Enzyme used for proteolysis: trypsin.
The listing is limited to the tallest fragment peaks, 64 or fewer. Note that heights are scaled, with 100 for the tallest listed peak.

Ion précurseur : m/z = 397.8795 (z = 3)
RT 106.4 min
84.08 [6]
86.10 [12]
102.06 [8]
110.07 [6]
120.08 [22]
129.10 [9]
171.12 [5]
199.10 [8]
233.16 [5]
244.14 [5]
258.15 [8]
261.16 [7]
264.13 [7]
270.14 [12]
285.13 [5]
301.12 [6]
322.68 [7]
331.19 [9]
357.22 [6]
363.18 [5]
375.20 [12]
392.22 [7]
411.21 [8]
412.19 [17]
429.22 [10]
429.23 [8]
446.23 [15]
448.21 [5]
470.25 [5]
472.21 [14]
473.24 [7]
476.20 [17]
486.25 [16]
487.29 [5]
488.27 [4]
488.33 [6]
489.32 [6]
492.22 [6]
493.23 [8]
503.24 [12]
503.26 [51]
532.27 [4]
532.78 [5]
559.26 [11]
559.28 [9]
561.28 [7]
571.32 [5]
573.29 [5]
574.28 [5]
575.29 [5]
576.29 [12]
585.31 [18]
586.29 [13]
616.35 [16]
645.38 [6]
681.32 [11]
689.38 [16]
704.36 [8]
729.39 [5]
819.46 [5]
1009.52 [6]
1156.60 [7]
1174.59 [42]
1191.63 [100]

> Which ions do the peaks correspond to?
y2 +NK: 261.16
y3 +N: 375.20
y4 +A: 446.23
y5 +G: 503.26
y6 +L: 616.35
y9^2 +YHF: 532.27
b3 +KYH: 429.22
b4 +F: 576.29
b5 +L: 689.38
b3-H2O: 411.21
b3-NH3: 412.19
b4-NH3: 559.26
b6-NH3: 729.39
p: 1191.63
immonium K-NH3: 84.08
immonium F: 120.08

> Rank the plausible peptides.
KYHFLGANNK
Confidence: 0.99
Next best: none found

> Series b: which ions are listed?
b3, b4 and b5.

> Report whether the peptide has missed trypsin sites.
n = 1; after K1.